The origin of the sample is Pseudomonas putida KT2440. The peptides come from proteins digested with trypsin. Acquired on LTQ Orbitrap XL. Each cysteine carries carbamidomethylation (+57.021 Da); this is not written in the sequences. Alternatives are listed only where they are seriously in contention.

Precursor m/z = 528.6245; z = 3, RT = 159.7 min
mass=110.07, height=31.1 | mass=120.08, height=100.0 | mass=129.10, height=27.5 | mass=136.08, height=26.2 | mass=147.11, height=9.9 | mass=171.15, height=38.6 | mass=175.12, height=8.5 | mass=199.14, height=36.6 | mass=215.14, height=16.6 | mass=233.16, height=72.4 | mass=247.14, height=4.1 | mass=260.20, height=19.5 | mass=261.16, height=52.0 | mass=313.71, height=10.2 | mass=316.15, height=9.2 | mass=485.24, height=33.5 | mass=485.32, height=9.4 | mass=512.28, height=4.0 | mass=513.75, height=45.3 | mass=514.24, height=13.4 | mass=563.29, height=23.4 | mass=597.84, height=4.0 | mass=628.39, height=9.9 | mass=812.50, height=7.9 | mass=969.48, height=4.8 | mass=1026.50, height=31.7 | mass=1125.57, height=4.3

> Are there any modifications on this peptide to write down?
No.

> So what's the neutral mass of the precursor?
Multiplying (m/z − 1.00728) by 3 gives a neutral mass of 1582.852 Da.

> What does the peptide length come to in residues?
A total of 14 residues.

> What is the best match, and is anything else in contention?
LFVVVGPCSIHDIK
Estimated confidence: 99%
Other candidates: -

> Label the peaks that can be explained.
110.07: immonium H, 120.08: immonium F, 129.10: y1-H2O, 147.11: y1, 171.15: int VV-CO, 199.14: int VV, 233.16: a2, 247.14: int FV, 260.20: y2, 261.16: b2, 485.24: y8++, 512.28: y4, 513.75: y9++, 563.29: y10++, 969.48: y8, 1026.50: y9, 1125.57: y10

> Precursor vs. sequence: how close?
Referenced to the computed m/z of 528.6253, the error is -1.6 ppm.

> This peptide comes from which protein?
Phospho-2-dehydro-3-deoxyheptonate aldolase (aroF-I, Q88KG6), residues 67 to 80.